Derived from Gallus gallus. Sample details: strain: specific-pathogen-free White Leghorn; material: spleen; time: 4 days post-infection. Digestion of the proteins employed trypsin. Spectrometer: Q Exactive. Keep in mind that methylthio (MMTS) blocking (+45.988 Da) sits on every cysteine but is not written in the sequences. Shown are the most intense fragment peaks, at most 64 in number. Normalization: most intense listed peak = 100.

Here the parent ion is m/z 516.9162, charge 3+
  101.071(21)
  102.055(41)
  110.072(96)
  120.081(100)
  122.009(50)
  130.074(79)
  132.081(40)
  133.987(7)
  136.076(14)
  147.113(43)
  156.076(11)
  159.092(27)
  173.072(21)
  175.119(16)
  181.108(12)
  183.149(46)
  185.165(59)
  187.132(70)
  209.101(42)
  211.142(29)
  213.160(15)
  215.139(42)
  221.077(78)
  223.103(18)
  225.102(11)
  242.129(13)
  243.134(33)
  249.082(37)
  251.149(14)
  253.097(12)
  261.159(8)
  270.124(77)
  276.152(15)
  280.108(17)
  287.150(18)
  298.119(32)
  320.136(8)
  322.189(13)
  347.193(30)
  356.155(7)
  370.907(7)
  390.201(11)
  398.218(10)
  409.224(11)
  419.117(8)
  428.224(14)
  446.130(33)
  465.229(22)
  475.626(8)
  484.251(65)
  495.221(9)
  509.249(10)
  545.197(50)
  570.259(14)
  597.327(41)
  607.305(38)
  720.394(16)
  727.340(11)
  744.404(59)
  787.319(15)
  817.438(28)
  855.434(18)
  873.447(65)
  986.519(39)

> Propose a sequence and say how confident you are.
QWCVIEFLHAEK - 0.99

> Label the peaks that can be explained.
120.081 = Imm-F, 110.072 = Imm-H, 873.447 = y7, 484.251 = y4, 744.404 = y6, 185.165 = int VI-28, 545.197 = b4-18, 147.113 = y1, 215.139 = int IE-28, 102.055 = Imm-E, 243.134 = int IE, 446.130 = b3-18, 298.119 = b2-17, 347.193 = y3, 159.092 = Imm-W, 101.071 = a1, 287.150 = a2, 855.434 = y7-18, 213.160 = int VI, 276.152 = y2, 787.319 = b6-18, 428.224 = y7-18^2+, 251.149 = int LH, 322.189 = int LHA, 390.201 = int IEF, 398.218 = int FLH, 261.159 = int FL

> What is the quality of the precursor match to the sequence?
Theoretical m/z 516.9161; mass error +0.2 ppm.

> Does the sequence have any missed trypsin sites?
None.

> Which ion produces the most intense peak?
It is Imm-F at m/z 120.081: the immonium ion of phenylalanine.

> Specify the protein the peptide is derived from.
High mobility group protein HMG-I/HMG-Y (HMGA1, A0A8V1A865), residues 44 to 55.